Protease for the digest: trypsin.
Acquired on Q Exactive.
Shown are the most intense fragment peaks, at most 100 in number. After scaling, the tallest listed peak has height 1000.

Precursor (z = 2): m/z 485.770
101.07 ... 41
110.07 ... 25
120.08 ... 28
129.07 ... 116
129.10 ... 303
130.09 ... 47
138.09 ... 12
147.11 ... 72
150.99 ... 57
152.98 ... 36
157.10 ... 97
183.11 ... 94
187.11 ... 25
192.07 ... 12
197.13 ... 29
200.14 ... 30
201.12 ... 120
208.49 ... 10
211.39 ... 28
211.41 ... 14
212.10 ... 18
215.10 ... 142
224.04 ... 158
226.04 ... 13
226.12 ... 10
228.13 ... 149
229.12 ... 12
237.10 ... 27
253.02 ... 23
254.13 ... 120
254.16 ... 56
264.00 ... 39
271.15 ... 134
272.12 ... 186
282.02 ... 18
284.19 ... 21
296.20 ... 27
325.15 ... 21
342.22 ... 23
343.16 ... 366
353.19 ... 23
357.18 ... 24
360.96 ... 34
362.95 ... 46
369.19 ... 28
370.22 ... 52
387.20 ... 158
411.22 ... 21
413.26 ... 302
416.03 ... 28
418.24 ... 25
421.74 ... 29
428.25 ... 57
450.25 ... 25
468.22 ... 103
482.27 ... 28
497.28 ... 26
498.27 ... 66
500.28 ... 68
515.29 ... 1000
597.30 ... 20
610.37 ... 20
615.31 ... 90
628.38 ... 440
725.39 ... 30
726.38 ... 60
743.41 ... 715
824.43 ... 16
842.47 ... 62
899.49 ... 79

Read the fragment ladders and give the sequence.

At charge 2+, a precursor m/z of 485.770 gives a neutral mass of 969.525 Da.

y series read C-terminus first; origin at water plus a proton (19.018):
y1 147.11: +128.09 = K
y3 418.24: +271.13 = a gap, perhaps D + R
y4 515.29: +97.05 = P
y5 628.38: +113.09 = L/I
y6 743.41: +115.03 = D
y7 842.47: +99.06 = V
y8 899.49: +57.02 = G
From the final y ion to the full peptide (MH+): 71.04 = A

b series, read from the N-terminus, starting from a proton (1.007):
b(n) 129.07: +128.06 = a gap, perhaps Q, or A + G
b(n) 228.13: +99.06 = V
b(n) 343.16: +115.03 = D
b(n) 824.43: +481.27 = a gap (residues unknown)
The gap from the last b ion to the whole peptide (MH+, less water) is 128.09, which corresponds to K

These steps get as far as AGVDLP<271.13>K, leaving the gaps open. Read L as L or I.

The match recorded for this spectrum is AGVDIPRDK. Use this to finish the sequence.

RD weighs 271.128, for the gap of 271.13.
Calculated mass 969.524 Da; observed 969.525 Da.

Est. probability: 0.99
Peak labels: 515.29 -> y(4) | 743.41 -> y(6) | 628.38 -> y(5) | 343.16 -> b(4) | 129.10 -> y(1)-H2O | 272.12 -> int GVD | 228.13 -> b(3) | 215.10 -> int VD | 201.12 -> int DI-CO | 129.07 -> b(2) | 157.10 -> int GV | 899.49 -> y(8) | 147.11 -> y(1) | 498.27 -> y(4)-NH3 | 842.47 -> y(7) | 726.38 -> y(6)-NH3 | 254.16 -> int PR | 130.09 -> y(1)-NH3 | 101.07 -> a(2) | 200.14 -> a(3) | 725.39 -> y(6)-H2O | 421.74 -> y(7)++ | 369.19 -> int PRD | 482.27 -> int DIPR | 497.28 -> y(4)-H2O | 187.11 -> int VD-CO | 450.25 -> y(8)++ | 418.24 -> y(3) | 325.15 -> b(4)-H2O | 610.37 -> y(5)-H2O | 824.43 -> b(8) | 229.12 -> int DI